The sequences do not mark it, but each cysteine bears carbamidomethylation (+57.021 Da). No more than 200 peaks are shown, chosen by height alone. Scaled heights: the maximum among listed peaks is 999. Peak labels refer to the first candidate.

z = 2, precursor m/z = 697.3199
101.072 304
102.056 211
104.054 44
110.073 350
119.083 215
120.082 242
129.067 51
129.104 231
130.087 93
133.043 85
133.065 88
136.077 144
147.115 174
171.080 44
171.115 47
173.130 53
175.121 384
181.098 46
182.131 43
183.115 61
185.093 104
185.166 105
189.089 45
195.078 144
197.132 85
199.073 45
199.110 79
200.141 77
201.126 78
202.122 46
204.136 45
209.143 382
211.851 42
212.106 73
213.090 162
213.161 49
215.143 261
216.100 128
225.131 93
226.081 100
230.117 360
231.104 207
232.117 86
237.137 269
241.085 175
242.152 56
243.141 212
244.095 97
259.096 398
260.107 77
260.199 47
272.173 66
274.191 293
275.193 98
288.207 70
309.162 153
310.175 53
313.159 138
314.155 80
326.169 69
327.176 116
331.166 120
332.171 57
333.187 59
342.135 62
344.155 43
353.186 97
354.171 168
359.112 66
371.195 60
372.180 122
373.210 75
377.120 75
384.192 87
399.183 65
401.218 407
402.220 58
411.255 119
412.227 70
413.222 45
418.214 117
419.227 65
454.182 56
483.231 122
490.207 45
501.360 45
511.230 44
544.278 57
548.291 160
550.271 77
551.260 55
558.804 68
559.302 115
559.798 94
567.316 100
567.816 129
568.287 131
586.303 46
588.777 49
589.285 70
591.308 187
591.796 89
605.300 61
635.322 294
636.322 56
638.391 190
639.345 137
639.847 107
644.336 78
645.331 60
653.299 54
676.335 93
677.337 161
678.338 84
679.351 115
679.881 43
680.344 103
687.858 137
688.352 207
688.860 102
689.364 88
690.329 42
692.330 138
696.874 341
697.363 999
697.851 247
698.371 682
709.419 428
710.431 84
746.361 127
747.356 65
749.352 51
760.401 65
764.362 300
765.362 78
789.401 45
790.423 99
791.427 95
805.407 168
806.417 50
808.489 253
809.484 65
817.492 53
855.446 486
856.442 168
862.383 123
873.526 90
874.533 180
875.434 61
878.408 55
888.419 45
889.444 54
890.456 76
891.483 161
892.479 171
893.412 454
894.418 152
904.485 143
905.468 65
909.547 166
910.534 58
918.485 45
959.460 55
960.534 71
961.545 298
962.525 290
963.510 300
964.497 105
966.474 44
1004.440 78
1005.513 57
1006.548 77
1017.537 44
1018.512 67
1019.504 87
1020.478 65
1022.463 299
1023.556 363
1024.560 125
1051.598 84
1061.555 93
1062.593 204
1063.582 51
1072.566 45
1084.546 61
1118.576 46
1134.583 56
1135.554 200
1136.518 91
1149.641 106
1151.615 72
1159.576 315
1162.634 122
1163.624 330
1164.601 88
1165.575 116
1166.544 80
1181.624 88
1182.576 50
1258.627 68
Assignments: y(1) 175.12, y(3) 401.22, y(4) 548.29, y(5) 635.32, y(6) 764.36, y(7) 893.41, y(8) 1022.46, y(9) 1135.55, b(2) 259.10, b(3) 372.18, y(3)-NH3 384.19, y(5)-H2O²⁺ 309.16, y(6)-H2O 746.36, y(8)-H2O 1004.44, b(2)-H2O 241.09, b(3)-H2O 354.17, a(1) 102.06, a(2) 231.10, Imm-F 120.08, y(3)+i 402.22, y(5)+i 636.32, y(6)+i 765.36, y(7)+i 894.42
Possible peptides:
- EELEEESFPER (very high, 99%)
Mods: none
Elemental formula: C59H88N14O25
Calculated monoisotopic mass: 1392.6045 Da
Cleavages seen: 8 of 10
From protein: Thyroid hormone receptor-associated protein 3 (THRAP3, Q9Y2W1)
Protein positions: 488-498
Observed mass: 1392.625 Da
Stretches of unproven order: P9-E10

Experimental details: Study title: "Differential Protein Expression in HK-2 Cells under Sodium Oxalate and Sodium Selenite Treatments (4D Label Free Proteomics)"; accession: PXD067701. The sample analysed here came from Homo sapiens. Sample details: strain: HK-2; material: cells. Proteins were cut into peptides with trypsin. Fragment spectra were generated by HCD and measured on Q Exactive.